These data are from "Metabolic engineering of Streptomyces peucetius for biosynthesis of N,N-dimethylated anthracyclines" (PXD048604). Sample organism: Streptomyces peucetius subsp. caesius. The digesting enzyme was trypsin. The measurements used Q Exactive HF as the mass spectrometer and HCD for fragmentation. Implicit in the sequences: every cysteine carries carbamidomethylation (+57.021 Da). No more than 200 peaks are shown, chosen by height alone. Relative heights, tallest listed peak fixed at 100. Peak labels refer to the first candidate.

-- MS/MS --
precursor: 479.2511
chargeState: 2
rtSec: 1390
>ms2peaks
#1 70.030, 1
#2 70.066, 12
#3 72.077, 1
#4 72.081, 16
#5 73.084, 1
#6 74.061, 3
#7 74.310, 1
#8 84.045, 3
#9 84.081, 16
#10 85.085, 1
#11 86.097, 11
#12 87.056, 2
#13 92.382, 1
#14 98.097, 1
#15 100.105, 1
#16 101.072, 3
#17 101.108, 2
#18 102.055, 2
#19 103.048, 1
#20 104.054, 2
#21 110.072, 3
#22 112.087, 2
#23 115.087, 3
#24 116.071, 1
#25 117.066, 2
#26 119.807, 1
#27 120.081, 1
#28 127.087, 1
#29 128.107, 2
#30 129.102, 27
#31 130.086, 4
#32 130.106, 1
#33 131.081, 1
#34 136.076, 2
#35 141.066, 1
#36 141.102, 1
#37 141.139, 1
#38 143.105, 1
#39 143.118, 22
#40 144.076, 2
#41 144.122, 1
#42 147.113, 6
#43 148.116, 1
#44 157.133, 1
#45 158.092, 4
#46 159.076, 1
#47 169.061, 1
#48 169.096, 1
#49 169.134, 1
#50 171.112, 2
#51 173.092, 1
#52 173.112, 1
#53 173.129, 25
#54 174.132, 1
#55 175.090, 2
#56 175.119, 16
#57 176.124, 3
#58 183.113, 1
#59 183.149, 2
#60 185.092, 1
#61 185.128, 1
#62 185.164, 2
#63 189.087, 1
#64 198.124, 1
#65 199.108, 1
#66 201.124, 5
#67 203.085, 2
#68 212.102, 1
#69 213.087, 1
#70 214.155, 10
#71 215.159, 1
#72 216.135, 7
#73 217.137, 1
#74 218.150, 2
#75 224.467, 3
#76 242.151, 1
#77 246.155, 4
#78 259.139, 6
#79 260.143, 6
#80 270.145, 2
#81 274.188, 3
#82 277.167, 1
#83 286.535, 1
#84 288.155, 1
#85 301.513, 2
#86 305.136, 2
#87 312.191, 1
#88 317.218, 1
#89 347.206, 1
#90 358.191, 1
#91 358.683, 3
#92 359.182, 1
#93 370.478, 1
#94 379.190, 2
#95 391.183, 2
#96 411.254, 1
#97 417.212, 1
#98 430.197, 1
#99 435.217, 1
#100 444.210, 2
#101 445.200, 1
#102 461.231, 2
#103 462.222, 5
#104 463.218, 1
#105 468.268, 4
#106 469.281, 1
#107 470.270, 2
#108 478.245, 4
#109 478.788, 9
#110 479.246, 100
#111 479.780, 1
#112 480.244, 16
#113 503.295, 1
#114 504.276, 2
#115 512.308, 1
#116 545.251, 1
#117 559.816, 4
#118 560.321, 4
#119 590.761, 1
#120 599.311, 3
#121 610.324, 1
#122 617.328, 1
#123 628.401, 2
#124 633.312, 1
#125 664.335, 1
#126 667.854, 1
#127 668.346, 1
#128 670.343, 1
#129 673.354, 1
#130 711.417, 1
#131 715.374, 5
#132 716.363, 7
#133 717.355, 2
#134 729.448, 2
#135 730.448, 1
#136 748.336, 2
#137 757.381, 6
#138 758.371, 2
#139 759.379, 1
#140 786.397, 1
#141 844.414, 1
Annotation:
| m/z | ion |
|---|---|
| 72.08 | imm V |
| 73.08 | imm V M+1 |
| 86.10 | imm L/I |
| 104.05 | imm M |
| 110.07 | imm H |
| 112.09 | imm R-NH3 |
| 158.09 | y1-NH3 |
| 173.13 | a2 |
| 174.13 | a2 M+1 |
| 175.12 | y1 |
| 176.12 | y1 M+1 |
| 183.11 | b2-H2O |
| 201.12 | b2 |
| 270.15 | b3-H2O |
| 274.19 | y2 |
| 288.16 | b3 |
| 379.19 | y7++ |
| 411.25 | y3 |
| 468.27 | y4 |
| 599.31 | y5 |
| 670.34 | y6 |
| 757.38 | y7 |
First choice: SISAMGHVR [0.99]
Mods: none | Elemental formula: C39H68N14O12S | Calculated monoisotopic mass: 956.4862 Da | Precursor error: +1.5 ppm | Share of listed intensity explained: 21% | Source protein: Vitamin B12-dependent ribonucleotide reductase (OGH68_27705, A0ABY6ICZ3) | Neutral mass: 956.488 Da | Order not fixed by the main ion series: S1-I2